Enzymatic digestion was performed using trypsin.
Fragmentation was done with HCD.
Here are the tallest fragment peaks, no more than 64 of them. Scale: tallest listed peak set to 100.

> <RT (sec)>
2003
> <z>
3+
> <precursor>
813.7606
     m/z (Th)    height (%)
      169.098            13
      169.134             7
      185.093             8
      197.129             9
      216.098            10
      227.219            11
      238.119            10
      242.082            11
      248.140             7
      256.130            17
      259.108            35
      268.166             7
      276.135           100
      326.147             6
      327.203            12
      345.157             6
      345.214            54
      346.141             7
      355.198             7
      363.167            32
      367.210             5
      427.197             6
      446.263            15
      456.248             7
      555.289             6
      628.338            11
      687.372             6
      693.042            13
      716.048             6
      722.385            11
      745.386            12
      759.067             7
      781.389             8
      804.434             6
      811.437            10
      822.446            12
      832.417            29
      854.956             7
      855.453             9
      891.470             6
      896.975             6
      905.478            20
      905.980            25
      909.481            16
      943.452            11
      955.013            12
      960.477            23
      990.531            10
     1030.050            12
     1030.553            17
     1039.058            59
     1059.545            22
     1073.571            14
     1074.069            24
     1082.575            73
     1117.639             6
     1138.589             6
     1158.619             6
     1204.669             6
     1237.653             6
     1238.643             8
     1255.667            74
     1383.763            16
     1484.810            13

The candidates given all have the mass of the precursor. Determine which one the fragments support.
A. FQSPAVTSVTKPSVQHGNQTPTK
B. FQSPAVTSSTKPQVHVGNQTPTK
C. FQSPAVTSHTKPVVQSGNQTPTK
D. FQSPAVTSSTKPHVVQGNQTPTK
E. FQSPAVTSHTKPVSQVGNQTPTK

The peptide is FQSPAVTSHTKPVVQSGNQTPTK (C).

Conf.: 99%
Marked peaks: 169.098 (internal-PA), 169.134 (internal-PV-CO), 185.093 (internal-SP), 197.129 (internal-PV), 216.098 (internal-QS), 238.119 (internal-SPA-H2O), 248.140 (a2), 256.130 (internal-SPA), 259.108 (b2-NH3), 268.166 (internal-PAV), 276.135 (b2), 326.147 (internal-TSH), 327.203 (y3-H2O), 345.157 (b3-H2O), 345.214 (y3), 346.141 (b3-NH3), 355.198 (internal-SPAV), 363.167 (b3), 367.210 (internal-HTK), 427.197 (internal-TSHT), 446.263 (y4), 456.248 (internal-PAVTS), 628.338 (y12^2+), 693.042 (y20^3+), 745.386 (y7), 804.434 (b15^2+), 811.437 (y15^2+), 832.417 (y8), 854.956 (y16^2+), 855.453 (y16^2+ M+1), 905.478 (y17^2+), 905.980 (y17^2+ M+1), 943.452 (y9-NH3), 955.013 (y18^2+), 960.477 (y9), 990.531 (y19^2+), 1030.050 (y20-H2O^2+), 1030.553 (y20-NH3^2+), 1039.058 (y20^2+), 1059.545 (y10), 1073.571 (y21-H2O^2+), 1074.069 (y21-NH3^2+), 1082.575 (y21^2+), 1158.619 (y11), 1237.653 (y12-H2O), 1238.643 (y12-NH3), 1255.667 (y12), 1383.763 (y13), 1484.810 (y14)